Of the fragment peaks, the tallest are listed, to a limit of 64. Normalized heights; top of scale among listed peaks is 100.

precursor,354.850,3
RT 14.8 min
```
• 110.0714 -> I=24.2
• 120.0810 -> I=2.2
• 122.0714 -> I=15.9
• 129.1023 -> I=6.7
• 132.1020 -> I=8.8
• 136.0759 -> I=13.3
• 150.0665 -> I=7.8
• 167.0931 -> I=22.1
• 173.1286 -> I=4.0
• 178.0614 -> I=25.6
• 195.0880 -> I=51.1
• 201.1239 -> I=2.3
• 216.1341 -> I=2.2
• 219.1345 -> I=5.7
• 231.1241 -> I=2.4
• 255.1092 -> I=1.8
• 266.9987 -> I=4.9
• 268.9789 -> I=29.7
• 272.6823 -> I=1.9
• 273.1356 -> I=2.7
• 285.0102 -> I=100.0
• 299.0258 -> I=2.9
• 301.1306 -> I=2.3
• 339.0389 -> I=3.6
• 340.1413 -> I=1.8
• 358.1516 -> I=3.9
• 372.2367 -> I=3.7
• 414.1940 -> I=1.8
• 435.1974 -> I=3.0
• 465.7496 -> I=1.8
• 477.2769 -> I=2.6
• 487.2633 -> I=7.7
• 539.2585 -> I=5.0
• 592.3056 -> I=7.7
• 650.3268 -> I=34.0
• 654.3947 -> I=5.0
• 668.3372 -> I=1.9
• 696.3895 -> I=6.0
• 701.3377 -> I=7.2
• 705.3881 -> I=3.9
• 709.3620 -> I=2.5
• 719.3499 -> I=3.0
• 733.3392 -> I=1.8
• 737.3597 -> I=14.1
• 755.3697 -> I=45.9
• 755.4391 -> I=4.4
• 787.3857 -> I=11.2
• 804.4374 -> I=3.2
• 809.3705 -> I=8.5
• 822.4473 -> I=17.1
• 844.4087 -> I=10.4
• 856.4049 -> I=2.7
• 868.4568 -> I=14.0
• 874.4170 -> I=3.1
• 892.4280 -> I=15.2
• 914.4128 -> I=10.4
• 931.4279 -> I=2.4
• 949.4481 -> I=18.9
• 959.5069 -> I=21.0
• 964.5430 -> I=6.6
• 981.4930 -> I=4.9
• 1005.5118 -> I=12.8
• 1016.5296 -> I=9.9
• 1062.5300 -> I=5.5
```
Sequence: GHYDRSKSL - almost certain, 99%
Backbone bonds with an ion: 5 of 8 | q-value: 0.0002 | Protein: DNA replication licensing factor MCM6 (MCM6, Q14566) | Protein positions: 508-516 | Taxon: Homo sapiens | Neutral mass: 1061.528 Da
Labelled peaks: imm(H) (110.07) | y1 (132.10) | imm(Y) (136.08) | a2 (167.09) | b2 (195.09) | y2-18 (201.12) | y2 (219.13) | b3-18 (340.14) | b3 (358.15) | int RSK (372.24) | b7-17(2+) (414.19) | int YDR (435.20) | int DRSK (487.26) | y6 (705.39) | b7 (844.41) | y7 (868.46) | b8-17 (914.41) | y8 (1005.51) | parent (1062.53)

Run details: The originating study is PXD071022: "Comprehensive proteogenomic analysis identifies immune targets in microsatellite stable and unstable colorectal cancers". The specimen is from Homo sapiens. HLA class I immunopeptidomics of primary colorectal tumours was combined with matched RNA-seq. The aim was to find tumour-associated and aberrantly expressed tumour-specific antigens, and to test whether microsatellite-stable tumours are antigen poor compared with microsatellite-unstable ones. Each tumour gave one immunoprecipitation, injected twice. Sample details: material: primary tumor tissue (colon); clinical group: colorectal adenocarcinoma; extract: HLA class I peptides (W6/32 immunoprecipitation). The samples were not digested with a protease. The instrument was Orbitrap Ascend.